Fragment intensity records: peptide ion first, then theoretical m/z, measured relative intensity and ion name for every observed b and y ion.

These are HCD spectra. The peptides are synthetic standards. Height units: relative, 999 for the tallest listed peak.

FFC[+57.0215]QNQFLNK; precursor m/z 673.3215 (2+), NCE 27
1051.4989 999 y8+
261.1557 579 y2+
526.2531 579 y8++
891.4683 410 y7+
763.4097 390 y6+
295.1441 350 b2+
521.3082 310 y4+
374.2398 270 y3+
599.7873 240 y9++
455.1747 220 b3+
147.1128 180 y1+
649.3668 140 y5+
1198.5674 90 y9+
825.3348 70 b6+
697.2762 60 b5+
583.2333 40 b4+
972.4033 40 b7+
1085.4873 30 b8+
446.2378 10 y7++

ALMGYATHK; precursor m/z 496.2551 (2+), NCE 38
676.3413 999 y6+
284.1717 819 y2+
807.3818 659 y7+
185.1284 589 b2+
385.2194 380 y3+
456.2565 280 y4+
619.3198 190 y5+
147.1128 170 y1+
404.1945 50 y7++
338.6743 30 y6++
920.4658 30 y8+
373.1904 20 b4+

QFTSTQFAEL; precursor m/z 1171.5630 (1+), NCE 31
276.1343 999 b2+
377.1819 923 b3+
565.2617 557 b5+
464.2140 405 b4+
693.3203 291 b6+
911.4258 215 b8+
479.2500 202 y4+
840.3887 177 b7+

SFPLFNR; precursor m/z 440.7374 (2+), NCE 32
646.3671 999 y5+
436.2303 616 y3+
323.6872 593 y5++
549.3143 511 y4+
175.1190 81 y1+
235.1077 81 b2+
289.1619 46 y2+

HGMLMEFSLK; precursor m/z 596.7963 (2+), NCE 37
195.0876 999 b2+
699.2953 809 b6+
147.1128 749 y1+
439.2122 529 b4+
326.1281 509 b3+
570.2527 460 b5+
347.2289 380 y3+
260.1969 360 y2+
494.2973 300 y4+
1055.5264 290 y9+
846.3637 210 b7+
933.3957 180 b8+
623.3399 150 y5+
754.3804 140 y6+
867.4645 140 y7+
998.5049 100 y8+
467.2015 50 b8++
350.1513 40 b6++
1046.4797 20 b9+